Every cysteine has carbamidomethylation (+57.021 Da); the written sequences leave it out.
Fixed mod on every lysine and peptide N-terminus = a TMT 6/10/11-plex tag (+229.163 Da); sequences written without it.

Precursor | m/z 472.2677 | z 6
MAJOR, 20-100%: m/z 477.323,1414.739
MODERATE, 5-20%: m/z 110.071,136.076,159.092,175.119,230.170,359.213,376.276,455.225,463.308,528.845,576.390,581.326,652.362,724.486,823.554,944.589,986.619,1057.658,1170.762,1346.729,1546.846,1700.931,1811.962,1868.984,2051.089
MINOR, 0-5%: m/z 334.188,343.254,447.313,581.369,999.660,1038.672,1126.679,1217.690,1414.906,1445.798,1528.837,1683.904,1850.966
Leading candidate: HKVYACEVTHQGLSSPVTK [near certain, 99%]
Chemical formula: C117[13C]12H209N30[15N]3O35S
Calculated mass: 2827.5623 Da
Intensity explained: 44%
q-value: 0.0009
Order not shown by the fragments: H1-K2, L13-P16
Peak annotations: 110.07 [Imm-H], 136.08 [Imm-Y], 230.17 [intact tag], 376.28 [y1], 477.32 [y2], 576.39 [y3], 724.49 [b2], 823.55 [b3], 986.62 [b4], 1057.66 [b5], 1217.69 [b6], 1346.73 [b7], 1445.80 [b8], 1528.84 [b9-18], 1546.85 [b9], 1683.90 [b10], 1811.96 [b11], 1850.97 [b12-18], 1868.98 [b12], 2051.09 [b14-18]

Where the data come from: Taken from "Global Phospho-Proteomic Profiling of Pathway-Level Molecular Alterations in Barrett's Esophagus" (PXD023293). Sample from Homo sapiens. The sample: material: esophageal biopsy; multiplexed: Barrett's esophagus, paired adjacent normal and non-Barrett's control biopsies. Proteins were proteolysed with trypsin. Spectra from Q Exactive HF-X. Peaks come from MaxQuant's processed lists, in which most multiply charged fragments are given as 1+.